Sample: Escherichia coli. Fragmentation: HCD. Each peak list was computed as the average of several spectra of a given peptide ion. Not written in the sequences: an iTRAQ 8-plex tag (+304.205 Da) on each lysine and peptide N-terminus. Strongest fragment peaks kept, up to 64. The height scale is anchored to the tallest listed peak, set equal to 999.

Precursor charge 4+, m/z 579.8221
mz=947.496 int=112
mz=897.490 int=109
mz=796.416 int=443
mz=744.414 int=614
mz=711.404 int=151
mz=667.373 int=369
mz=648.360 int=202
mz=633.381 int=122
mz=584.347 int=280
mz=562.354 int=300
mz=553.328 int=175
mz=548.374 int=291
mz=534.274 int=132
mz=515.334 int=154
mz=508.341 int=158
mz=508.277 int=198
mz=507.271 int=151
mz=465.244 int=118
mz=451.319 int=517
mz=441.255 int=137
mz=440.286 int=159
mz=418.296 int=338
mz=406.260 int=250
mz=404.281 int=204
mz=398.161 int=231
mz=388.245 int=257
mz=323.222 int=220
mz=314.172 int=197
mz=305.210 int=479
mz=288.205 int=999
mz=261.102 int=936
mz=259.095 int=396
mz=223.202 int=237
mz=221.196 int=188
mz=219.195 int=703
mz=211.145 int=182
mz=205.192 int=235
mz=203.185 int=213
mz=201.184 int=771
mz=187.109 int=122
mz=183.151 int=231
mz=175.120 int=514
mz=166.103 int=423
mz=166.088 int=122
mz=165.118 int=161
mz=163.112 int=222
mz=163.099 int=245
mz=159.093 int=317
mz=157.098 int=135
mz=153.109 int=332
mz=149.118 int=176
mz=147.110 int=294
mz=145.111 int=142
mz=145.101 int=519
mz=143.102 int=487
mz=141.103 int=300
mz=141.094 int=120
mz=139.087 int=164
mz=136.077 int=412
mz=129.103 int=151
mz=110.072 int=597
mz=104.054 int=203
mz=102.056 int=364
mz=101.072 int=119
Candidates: {"TFNEVNMKPIMDLR": "very strong, 99%"}
Theoretical neutral mass: 2315.2591 Da | Species: Escherichia coli | Residues the ladder does not order: N6-K8, P9-I10, M11-D12
Identified fragments:
288.21: y2
744.41: y6
175.12: y1
305.21: whole tag
796.42: b4
667.37: b3
102.06: immonium E
406.26: b1
104.05: immonium M
553.33: b2
711.40: y9++
534.27: y4
947.50: y13-NH3++